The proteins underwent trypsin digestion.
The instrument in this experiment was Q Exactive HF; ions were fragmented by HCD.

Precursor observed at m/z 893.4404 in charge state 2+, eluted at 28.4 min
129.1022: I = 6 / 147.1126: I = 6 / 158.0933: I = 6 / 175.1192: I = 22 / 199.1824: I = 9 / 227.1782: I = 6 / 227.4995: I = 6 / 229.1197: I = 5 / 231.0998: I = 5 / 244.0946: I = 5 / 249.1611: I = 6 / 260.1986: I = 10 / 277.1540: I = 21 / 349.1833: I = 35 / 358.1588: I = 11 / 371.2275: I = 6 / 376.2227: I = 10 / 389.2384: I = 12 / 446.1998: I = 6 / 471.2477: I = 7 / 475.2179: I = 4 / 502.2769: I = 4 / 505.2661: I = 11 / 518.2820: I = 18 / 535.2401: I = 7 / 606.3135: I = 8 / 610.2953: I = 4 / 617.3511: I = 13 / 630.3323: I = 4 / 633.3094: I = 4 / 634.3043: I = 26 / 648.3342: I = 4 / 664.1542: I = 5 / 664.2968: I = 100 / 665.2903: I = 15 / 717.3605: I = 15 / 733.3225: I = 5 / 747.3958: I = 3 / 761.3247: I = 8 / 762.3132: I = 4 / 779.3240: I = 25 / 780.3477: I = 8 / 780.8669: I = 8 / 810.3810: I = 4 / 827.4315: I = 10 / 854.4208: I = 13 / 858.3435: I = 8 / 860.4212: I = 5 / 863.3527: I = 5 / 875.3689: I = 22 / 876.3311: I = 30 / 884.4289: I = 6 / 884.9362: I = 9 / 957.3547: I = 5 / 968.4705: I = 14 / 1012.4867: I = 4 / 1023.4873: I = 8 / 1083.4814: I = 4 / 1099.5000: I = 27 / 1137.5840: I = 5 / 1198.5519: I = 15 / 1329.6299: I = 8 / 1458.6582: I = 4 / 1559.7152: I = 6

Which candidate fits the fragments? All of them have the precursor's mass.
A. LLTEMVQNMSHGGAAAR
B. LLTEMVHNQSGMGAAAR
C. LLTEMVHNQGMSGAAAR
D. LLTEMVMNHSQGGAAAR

Answer: D, LLTEMVMNHSQGGAAAR.

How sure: 0.99
Peak assignments: y1 (175.12), y6 (502.28), y7 (630.33), y8 (717.36), y9 (854.42), y10 (968.47), y11 (1099.50), y12 (1198.55), y13 (1329.63), y14 (1458.66), y15 (1559.72), y15^2+ (780.35), b2 (227.18), y1-NH3 (158.09), b11-NH3^2+ (634.30), a2 (199.18), p-H2O^2+ (884.43), p-NH3^2+ (884.94)